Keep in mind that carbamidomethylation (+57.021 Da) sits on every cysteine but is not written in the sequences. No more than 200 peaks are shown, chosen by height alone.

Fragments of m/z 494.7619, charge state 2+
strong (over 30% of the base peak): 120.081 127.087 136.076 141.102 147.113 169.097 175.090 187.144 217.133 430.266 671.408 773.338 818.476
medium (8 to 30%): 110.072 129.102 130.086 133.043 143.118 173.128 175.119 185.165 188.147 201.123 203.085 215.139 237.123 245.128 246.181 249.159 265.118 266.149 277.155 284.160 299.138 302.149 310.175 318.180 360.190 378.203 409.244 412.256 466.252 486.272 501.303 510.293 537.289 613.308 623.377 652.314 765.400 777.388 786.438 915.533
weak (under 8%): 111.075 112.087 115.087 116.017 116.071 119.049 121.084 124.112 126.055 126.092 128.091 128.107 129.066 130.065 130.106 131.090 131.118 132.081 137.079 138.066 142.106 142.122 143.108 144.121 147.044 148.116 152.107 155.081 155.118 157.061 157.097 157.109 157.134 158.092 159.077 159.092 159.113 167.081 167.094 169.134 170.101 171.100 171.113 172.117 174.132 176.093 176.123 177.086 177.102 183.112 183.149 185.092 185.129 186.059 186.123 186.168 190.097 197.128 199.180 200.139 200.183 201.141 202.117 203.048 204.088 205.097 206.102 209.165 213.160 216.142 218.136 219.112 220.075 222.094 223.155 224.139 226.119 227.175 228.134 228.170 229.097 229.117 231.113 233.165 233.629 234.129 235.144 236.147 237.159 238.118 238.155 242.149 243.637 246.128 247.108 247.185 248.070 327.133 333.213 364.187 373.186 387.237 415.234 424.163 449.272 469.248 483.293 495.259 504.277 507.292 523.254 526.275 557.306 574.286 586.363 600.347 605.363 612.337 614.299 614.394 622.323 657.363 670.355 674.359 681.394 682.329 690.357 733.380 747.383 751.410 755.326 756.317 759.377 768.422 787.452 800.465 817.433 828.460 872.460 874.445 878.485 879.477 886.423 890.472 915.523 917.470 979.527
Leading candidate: AMYLTYVK
Probability: 0.99
Next best: nothing close
Modifications: none
Calculated mass: 987.5099 Da
Error: -0.7 ppm
Share of listed intensity explained: 19%
Cleavages seen: 6 of 7
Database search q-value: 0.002
Neutral mass: 987.509 Da
Stretches of unproven order: A1-M2
Peak identities:
136.076 → immonium Y
175.090 → a2
147.113 → y1
246.181 → y2
129.102 → y1-18
130.086 → y1-17
510.293 → y4
786.438 → y6
203.085 → b2
623.377 → y5
409.244 → y3
137.079 → immonium Y iso1
228.170 → y2-18
247.185 → y2 iso1
176.093 → a2 iso1
148.116 → y1 iso1
130.106 → y1-18 iso1
768.422 → y6-18
131.090 → y1-17 iso1
605.363 → y5-18
204.088 → b2 iso1

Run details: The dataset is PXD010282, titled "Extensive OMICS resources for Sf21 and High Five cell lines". The study covers Spodoptera frugiperda and Trichoplusia ni. Conditions of this sample: strain: Sf21; material: cells; extract: tryptic peptides, high pH reversed-phase prefractionated; method: MaxQuant Andromeda peak list, HCD FTMS. Enzymatic digestion was performed using trypsin. Processing: isotope clusters collapsed and converted to charge 1; other peaks left as measured.